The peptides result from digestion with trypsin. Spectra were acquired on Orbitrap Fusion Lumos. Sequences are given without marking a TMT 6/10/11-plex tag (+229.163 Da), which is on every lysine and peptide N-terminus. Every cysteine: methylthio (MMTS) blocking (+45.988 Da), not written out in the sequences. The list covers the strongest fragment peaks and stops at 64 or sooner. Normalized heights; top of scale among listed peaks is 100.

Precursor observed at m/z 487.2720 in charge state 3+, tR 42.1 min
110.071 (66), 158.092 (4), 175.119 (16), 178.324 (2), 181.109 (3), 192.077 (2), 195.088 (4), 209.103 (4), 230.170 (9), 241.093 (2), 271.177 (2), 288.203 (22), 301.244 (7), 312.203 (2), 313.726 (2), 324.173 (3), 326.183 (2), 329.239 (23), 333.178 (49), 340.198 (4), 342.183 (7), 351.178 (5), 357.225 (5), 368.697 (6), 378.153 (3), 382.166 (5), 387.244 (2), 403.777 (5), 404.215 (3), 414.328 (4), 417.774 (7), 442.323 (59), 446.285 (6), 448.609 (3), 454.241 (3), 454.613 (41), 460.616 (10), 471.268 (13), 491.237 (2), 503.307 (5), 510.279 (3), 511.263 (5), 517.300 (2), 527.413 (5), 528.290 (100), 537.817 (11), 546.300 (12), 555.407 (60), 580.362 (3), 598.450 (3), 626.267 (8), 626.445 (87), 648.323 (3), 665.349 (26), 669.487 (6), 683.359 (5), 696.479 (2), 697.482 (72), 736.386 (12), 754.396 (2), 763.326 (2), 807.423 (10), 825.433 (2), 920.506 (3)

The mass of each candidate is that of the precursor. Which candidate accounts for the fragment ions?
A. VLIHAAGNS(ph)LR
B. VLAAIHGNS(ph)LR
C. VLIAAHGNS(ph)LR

C, peptide VLIAAHGNS(ph)LR. b and y ions matched to peaks: 9 for A, 11 for B and 13 for C.

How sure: 99%
Matched peaks: 110.071 immonium H | 158.092 y1-NH3 | 175.119 y1 | 181.109 internal-AH-CO | 195.088 internal-HG | 209.103 internal-AH | 230.170 cleaved tag | 271.177 y2-NH3 | 288.203 y2 | 301.244 a1 | 329.239 b1 | 333.178 y6-H3PO4++ | 357.225 y3-H3PO4 | 368.697 y7-H3PO4++ | 382.166 y6++ | 404.215 y8-H3PO4++ | 414.328 a2 | 417.774 b6++ | 442.323 b2 | 446.285 b7++ | 454.613 precursor-H3PO4+++ | 471.268 y4-H3PO4 | 503.307 b8++ | 517.300 y10-H3PO4++ | 527.413 a3 | 528.290 y5-H3PO4 | 537.817 b9-H3PO4++ | 555.407 b3 | 598.450 a4 | 626.267 y5 | 626.445 b4 | 665.349 y6-H3PO4 | 669.487 a5 | 697.482 b5 | 736.386 y7-H3PO4 | 763.326 y6 | 807.423 y8-H3PO4 | 920.506 y9-H3PO4